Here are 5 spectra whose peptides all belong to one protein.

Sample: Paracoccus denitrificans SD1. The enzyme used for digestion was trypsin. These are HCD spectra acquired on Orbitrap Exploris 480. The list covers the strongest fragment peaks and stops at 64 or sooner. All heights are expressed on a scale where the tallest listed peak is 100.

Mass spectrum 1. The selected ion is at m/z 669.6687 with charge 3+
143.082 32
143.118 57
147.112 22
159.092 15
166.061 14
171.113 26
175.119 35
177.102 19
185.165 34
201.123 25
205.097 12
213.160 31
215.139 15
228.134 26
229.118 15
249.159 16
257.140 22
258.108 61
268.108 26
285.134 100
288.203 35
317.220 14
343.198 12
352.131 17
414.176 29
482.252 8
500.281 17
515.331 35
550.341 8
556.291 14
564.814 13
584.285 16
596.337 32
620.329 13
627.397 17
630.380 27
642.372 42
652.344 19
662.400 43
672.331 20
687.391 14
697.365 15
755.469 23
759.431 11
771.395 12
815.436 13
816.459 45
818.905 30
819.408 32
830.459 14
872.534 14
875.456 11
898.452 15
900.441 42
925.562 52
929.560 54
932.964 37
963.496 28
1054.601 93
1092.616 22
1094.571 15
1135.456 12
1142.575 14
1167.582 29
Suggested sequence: AADLYEDHYGPIFGILGR
Confidence: 99%
Lower-ranked matches: -
Fragment ions: 143.082 b2; 175.119 y1; 258.108 b3; 515.331 y5; 662.400 y6; 818.905 y14++; 819.408 y14++ 13C; 872.534 y8; 875.456 y15++; 929.560 y9; 932.964 y16++; 1092.616 y10; 1135.456 b10
Likely co-fragmented peptide: GIGFM[Oxidation]WALEAVK (2+), giving 147.112 y1; 171.113 b2; 228.134 b3; 317.220 y3; 630.380 y6; 816.459 y7; 963.496 y8; 1167.582 y10

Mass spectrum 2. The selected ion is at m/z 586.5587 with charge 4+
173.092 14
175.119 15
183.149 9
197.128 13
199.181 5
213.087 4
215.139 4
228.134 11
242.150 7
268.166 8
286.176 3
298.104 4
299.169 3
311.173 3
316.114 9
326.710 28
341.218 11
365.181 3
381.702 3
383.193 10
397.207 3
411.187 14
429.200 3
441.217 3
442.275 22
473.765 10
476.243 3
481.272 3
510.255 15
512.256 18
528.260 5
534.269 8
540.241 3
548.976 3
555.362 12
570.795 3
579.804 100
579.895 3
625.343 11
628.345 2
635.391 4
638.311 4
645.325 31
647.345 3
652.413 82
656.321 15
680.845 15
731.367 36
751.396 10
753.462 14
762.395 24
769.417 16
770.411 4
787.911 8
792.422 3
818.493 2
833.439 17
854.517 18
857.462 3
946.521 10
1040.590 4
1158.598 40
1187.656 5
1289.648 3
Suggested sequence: EGEIVQLITAMPDLAHIAHER
Confidence: 99%
Lower-ranked matches: -
Fragment ions: 173.092 int TA; 175.119 y1; 197.128 int IT-H2O; 213.087 int PD; 215.139 int IT; 228.134 int VQ; 268.166 int ITA-H2O; 286.176 int ITA; 298.104 b3-H2O; 316.114 b3; 341.218 int IVQ; 381.702 y6++; 397.207 int PDLA; 411.187 b4-H2O; 429.200 b4; 441.217 y3; 473.765 y8++; 510.255 b5-H2O; 512.256 y4; 528.260 b5; 534.269 int PDLAH; 570.795 y10-H2O++; 579.804 y10++; 625.343 y5; 638.311 b6-H2O; 645.325 y11++; 656.321 b6; 680.845 y12++; 731.367 y13++; 751.396 b7-H2O; 762.395 y6; 769.417 b7; 787.911 y14++; 833.439 y7; 946.521 y8; 1158.598 y10; 1289.648 y11
Likely co-fragmented peptide: AAVGASIFWTTPIGPLR (3+), giving 242.150 b3; 442.275 y4; 555.362 y5; 652.413 y6; 753.462 y7; 1040.590 y9; 1187.656 y10

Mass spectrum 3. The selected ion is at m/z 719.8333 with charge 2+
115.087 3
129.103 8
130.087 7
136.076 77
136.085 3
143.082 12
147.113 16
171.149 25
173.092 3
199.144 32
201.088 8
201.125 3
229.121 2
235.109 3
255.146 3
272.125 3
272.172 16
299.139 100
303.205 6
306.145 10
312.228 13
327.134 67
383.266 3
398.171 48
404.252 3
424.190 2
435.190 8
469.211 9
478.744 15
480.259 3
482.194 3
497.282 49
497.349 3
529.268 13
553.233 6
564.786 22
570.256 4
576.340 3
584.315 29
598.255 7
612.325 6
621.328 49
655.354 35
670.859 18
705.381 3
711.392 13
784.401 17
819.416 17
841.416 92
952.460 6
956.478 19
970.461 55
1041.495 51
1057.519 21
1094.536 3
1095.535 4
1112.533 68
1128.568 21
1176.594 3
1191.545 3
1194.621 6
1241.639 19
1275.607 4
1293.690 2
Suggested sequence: YYAAEGEASPGAPR
Confidence: 99%
Lower-ranked matches: -
Fragment ions: 115.087 int AA-CO; 136.076 imm(Y); 143.082 int AA; 173.092 int AE-CO; 201.088 int AE; 235.109 int YA; 255.146 y2-NH3; 272.125 int AAE; 272.172 y2; 299.139 a2; 306.145 int YAA; 327.134 b2; 398.171 b3; 435.190 int YAAE; 469.211 b4; 480.259 y5-NH3; 497.282 y5; 570.256 a5; 584.315 y6; 598.255 b5; 655.354 y7; 784.401 y8; 841.416 y9; 970.461 y10; 1041.495 y11; 1112.533 y12; 1275.607 y13
Likely co-fragmented peptide: VVLATHNETATGVK (2+), giving 147.113 y1; 199.144 b2; 303.205 y3; 312.228 b3; 383.266 b4; 404.252 y4; 705.381 y7; 819.416 y8; 956.478 y9; 1128.568 y11

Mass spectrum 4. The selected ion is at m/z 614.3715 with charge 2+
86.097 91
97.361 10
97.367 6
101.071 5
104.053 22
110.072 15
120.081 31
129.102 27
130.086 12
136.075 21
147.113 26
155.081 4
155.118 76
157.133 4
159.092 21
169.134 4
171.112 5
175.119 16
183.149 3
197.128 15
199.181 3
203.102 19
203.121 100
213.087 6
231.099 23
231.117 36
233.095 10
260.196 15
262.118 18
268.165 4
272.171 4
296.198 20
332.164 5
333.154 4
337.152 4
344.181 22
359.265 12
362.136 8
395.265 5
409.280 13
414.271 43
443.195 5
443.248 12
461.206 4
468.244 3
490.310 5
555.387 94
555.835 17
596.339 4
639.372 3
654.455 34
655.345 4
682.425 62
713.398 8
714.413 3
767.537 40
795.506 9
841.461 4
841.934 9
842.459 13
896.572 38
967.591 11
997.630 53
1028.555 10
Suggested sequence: VMTELVPVVLK
Confidence: 99%
Lower-ranked matches: -
Fragment ions: 86.097 imm(L/I); 104.053 imm(M); 129.102 y1-H2O; 130.086 y1-NH3; 147.113 y1; 169.134 int VP-CO; 197.128 int VP; 203.102 int TE-CO; 203.121 a2; 213.087 int TE-H2O; 231.099 int TE; 231.117 b2; 233.095 int MT; 260.196 y2; 296.198 int VPV; 332.164 b3; 344.181 int TEL; 359.265 y3; 362.136 int MTE; 395.265 int VPVV; 409.280 int LVPV; 443.195 b4-H2O; 443.248 int TELV; 461.206 b4; 490.310 y9-H2O++; 555.387 y5; 555.835 y10-H2O++; 654.455 y6; 655.345 b6-H2O; 767.537 y7; 997.630 y9
Likely co-fragmented peptide: FNATLPLPSLR (2+), giving 175.119 y1; 262.118 b2; 333.154 b3; 682.425 y6; 795.506 y7; 967.591 y9

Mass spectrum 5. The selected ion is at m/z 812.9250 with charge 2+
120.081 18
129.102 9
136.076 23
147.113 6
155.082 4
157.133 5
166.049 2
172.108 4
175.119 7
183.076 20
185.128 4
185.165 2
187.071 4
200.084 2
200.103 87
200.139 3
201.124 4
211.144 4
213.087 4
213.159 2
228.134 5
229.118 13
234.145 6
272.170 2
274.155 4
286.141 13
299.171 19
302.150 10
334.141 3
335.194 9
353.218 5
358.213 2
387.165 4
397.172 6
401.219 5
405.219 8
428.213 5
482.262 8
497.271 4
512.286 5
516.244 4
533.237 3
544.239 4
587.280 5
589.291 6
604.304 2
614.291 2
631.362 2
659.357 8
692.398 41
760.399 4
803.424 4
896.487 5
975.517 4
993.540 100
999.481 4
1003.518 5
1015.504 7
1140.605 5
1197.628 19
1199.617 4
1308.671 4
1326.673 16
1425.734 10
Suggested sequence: AQVEGFPGFPLFTSK
Confidence: 99%
Lower-ranked matches: -
Fragment ions: 120.081 imm(F); 129.102 y1-H2O; 147.113 y1; 155.082 int PG; 172.108 a2; 183.076 b2-NH3; 187.071 int EG; 200.103 b2; 200.139 int QV-CO; 201.124 int VE-CO; 211.144 int PL; 228.134 int QV; 229.118 int VE; 234.145 y2; 286.141 int VEG; 299.171 b3; 302.150 int GFP; 334.141 int EGF; 335.194 y3; 358.213 int FPL; 428.213 b4; 482.262 y4; 497.271 y9++; 512.286 int PGFPL; 614.291 b6-H2O; 659.357 int PGFPLF; 692.398 y6; 896.487 y8; 993.540 y9; 1140.605 y10; 1197.628 y11; 1308.671 y12-H2O; 1326.673 y12; 1425.734 y13

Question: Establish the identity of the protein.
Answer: Bifunctional protein PutA (Pden_0943, A1B0L0).

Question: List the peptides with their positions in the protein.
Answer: VMTELVPVVLK (259-269), AQVEGFPGFPLFTSK (359-373), AADLYEDHYGPIFGILGR (600-617), YYAAEGEASPGAPR (639-652), EGEIVQLITAMPDLAHIAHER (1101-1121).

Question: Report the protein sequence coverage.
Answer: 7% of the sequence (79 out of 1139 residues).